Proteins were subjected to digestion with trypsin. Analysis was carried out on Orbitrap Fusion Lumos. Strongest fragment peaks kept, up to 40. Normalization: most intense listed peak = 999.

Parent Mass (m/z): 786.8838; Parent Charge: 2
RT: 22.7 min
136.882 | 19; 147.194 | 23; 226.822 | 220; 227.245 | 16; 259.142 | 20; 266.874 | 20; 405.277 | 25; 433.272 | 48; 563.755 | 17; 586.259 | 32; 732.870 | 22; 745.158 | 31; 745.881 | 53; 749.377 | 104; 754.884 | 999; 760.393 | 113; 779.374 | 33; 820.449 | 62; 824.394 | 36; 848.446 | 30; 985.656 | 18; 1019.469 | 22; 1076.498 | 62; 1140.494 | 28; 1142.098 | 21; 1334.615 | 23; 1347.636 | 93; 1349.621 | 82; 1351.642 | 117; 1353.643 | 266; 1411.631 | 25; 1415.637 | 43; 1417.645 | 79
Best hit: [TMTpro]-QGGSDVM[Oxidation]SNTTR, probability 0.90
Mods: a TMTpro tag on the N-terminus and oxidation on M7 | Formula: C55[13C]7H106N18[15N]2O25S | Monoisotopic mass: 1571.7534 Da | Explained intensity: 55% | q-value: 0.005 | Neutral mass: 1571.753 Da | Residues whose order the peaks leave open: G2-D5, M7-R12
Fragment assignments: 259.142 -> y2-NH3 | 405.277 -> a1 | 433.272 -> b1 | 749.377 -> b5 | 754.884 -> parent-CH4SO 2+ | 760.393 -> y7-CH4SO | 820.449 -> a6 | 824.394 -> y7 | 848.446 -> b6 | 1076.498 -> y11-CH4SO | 1140.494 -> y11